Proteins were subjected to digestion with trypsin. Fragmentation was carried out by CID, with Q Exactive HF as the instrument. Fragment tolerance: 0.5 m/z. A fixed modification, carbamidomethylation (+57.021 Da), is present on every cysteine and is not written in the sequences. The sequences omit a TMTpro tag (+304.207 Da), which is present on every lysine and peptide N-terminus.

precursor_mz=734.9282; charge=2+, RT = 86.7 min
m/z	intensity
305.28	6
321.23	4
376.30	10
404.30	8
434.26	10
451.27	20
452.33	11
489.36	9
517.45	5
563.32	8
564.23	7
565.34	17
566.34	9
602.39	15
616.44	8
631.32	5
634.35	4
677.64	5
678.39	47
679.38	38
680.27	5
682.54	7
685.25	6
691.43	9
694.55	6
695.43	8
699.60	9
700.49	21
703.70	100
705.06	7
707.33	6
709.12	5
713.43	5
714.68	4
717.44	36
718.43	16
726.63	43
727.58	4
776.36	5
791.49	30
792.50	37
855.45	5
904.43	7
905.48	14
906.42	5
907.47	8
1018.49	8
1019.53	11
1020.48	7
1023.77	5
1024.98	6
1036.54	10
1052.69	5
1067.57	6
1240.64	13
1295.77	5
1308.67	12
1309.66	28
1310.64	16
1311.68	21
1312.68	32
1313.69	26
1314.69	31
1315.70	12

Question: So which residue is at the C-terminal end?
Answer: Lysine (K).

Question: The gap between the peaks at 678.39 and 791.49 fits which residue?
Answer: Spacing 113.10 -> leucine or isoleucine (L/I), residue mass 113.08.

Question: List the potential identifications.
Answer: EEDILNK (prob. 98%)

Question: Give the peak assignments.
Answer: {"y1": 451.27, "y2": 565.34, "y3": 678.39, "y4": 791.49, "b1": 434.26, "b2": 563.32, "b5": 904.43, "b6": 1018.49}

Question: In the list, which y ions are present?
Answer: y1, y2, y3 and y4.

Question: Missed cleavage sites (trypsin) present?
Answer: No site was missed.

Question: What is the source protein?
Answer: HAUS augmin-like complex subunit 6 (HAUS6, Q7Z4H7), residues 936 to 942.